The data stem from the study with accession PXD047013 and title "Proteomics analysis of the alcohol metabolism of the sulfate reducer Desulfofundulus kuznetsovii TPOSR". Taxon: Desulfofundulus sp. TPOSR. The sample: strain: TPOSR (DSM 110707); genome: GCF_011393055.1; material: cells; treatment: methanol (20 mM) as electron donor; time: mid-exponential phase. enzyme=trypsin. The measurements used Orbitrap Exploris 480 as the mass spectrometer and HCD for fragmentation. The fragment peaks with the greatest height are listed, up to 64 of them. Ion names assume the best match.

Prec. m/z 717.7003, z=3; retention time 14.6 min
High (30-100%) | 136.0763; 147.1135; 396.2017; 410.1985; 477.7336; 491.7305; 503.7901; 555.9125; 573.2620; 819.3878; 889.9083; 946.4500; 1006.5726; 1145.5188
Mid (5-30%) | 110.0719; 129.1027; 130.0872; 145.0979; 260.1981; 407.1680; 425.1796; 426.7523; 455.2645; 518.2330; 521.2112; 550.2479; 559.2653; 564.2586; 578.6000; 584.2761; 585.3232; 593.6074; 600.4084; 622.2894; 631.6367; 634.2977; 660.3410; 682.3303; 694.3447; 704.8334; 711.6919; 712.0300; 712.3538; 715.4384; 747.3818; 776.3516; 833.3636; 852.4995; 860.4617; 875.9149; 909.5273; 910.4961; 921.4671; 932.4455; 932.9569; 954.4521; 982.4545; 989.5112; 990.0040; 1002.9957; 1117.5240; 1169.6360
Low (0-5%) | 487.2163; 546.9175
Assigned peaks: 147.1135: y1, 260.1981: y2, 600.4084: y5, 715.4384: y6, 852.4995: y7, 426.7523: y7++, 909.5273: y8, 455.2645: y8++, 1006.5726: y9, 503.7901: y9++, 1169.6360: y10, 585.3232: y10++, 921.4671: y15++, 990.0040: y16++, 660.3410: y16+++, 425.1796: b4, 682.3303: b6, 819.3878: b7, 410.1985: b7++, 982.4545: b8, 491.7305: b8++, 1145.5188: b9, 573.2620: b9++, 833.3636: b14++, 889.9083: b15++, 946.4500: b16++, 1002.9957: b17++, 129.1027: y1-H2O, 130.0872: y1-NH3, 407.1680: b4-H2O, 564.2586: b5-NH3, 145.0979: a2, 954.4521: a8, 1117.5240: a9, 711.6919: precursor-H2O+++, 712.0300: precursor-NH3+++, 521.2112: PGHDN internal, 634.2977: PGHDNL internal, 110.0719: H immonium, 136.0763: Y immonium
Candidate: ATHDRTHYYPGHDNLLIK, probability 99%
Modified residues: none
Elemental formula: C96H143N29O28
Precursor error: +6.2 ppm
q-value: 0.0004
Precursor neutral mass: 2150.079 Da
Cleavage: one end was not made by the enzyme
Residues whose order the peaks leave open: A1-T2, R5-T6